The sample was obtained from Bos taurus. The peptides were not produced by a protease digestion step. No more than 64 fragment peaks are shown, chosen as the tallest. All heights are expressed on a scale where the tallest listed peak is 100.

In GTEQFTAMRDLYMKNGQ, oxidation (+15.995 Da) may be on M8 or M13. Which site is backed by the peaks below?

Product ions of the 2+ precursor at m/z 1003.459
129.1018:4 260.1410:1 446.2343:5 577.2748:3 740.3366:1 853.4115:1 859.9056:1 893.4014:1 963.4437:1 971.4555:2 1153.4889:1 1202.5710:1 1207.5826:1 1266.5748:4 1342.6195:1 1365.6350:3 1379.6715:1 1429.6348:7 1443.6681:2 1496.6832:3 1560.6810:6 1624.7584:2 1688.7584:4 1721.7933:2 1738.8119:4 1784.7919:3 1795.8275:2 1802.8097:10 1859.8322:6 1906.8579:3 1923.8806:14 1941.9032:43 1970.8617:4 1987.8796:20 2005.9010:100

Ion evidence (y5 at 577.2748, b11 at 1266.5748 and b12 at 1429.6348) fits M8, not M13. The site is M8: GTEQFTAM[Oxidation]RDLYMKNGQ.

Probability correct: 99%
Explained peaks: 446.2343 -> y4, 577.2748 -> y5, 740.3366 -> y6, 859.9056 -> y14 2+, 893.4014 -> b15-NH3 2+, 971.4555 -> parent-CH4SO 2+, 1153.4889 -> b10, 1202.5710 -> b11-CH4SO, 1207.5826 -> y10-CH4SO, 1266.5748 -> b11, 1342.6195 -> y11, 1365.6350 -> b12-CH4SO, 1379.6715 -> y12-CH4SO, 1429.6348 -> b12, 1443.6681 -> y12, 1496.6832 -> b13-CH4SO, 1560.6810 -> b13, 1688.7584 -> b14, 1738.8119 -> b15-CH4SO, 1784.7919 -> b15-H2O, 1795.8275 -> b16-CH4SO, 1802.8097 -> b15, 1859.8322 -> b16, 2005.9010 -> parent